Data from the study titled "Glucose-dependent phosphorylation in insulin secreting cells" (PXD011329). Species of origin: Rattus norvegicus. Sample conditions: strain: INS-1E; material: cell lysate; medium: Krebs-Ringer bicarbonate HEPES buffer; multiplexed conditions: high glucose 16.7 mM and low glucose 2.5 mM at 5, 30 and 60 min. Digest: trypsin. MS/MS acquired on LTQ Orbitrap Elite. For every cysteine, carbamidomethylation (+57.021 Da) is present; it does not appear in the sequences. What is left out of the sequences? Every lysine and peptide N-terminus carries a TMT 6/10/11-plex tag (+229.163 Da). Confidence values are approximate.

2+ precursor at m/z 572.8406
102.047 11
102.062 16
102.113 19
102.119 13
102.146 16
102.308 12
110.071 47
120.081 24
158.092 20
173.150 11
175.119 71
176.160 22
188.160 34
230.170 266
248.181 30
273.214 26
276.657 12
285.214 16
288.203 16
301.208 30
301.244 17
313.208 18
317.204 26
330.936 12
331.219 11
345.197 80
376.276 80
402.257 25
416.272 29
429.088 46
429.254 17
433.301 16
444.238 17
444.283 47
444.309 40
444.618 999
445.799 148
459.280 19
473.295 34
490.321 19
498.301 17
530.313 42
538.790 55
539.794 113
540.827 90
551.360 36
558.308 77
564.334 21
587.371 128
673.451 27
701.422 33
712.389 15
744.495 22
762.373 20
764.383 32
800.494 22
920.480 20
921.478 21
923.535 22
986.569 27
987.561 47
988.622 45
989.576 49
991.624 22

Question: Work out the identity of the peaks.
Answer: 376.276: y1 +K, 433.301: y2 +G, 490.321: y3 +G, 587.371: y4 +P, 701.422: y5 +N, 800.494: y6 +V, 345.197: b1 +D, 558.308: b3 +VN, 712.389: b5 +PG, 473.295: y3-NH3, 317.204: a1, 416.272: a2, 530.313: a3, 564.334: precursor-NH3²⁺, 230.170: tag ion

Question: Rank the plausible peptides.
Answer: DVNPGGK
Confidence: high, 99%
Runners-up: nothing close